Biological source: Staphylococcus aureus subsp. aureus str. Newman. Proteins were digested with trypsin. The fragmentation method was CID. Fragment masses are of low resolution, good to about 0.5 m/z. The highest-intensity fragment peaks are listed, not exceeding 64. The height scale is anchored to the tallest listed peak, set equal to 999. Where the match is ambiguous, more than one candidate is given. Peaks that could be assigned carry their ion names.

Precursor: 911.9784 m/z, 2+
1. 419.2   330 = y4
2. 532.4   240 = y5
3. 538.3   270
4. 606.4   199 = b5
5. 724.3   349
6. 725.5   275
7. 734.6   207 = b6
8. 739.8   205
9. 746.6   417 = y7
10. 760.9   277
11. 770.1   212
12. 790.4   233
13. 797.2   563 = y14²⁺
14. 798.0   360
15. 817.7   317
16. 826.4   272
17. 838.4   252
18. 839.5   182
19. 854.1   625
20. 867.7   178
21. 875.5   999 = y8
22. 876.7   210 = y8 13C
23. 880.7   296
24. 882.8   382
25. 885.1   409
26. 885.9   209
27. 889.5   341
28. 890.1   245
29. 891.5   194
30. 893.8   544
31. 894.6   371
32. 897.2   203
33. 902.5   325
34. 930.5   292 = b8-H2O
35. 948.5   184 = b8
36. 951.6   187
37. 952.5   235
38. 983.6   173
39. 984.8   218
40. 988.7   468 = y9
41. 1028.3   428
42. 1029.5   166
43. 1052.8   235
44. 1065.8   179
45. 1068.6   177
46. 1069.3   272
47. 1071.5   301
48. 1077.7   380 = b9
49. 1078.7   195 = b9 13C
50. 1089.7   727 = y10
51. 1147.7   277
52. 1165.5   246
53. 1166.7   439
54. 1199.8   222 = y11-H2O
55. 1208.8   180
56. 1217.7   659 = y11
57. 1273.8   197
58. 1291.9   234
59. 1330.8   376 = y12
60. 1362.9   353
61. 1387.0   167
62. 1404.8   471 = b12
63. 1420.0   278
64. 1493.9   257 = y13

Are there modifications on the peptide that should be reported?
No, none to report.

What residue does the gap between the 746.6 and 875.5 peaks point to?
With a residue mass of 129.0, glutamate (E) matches the gap of 128.9.

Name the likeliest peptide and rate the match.
TEVYLQTIEDVLSQGK
Match probability: 0.99
Could also be: none in contention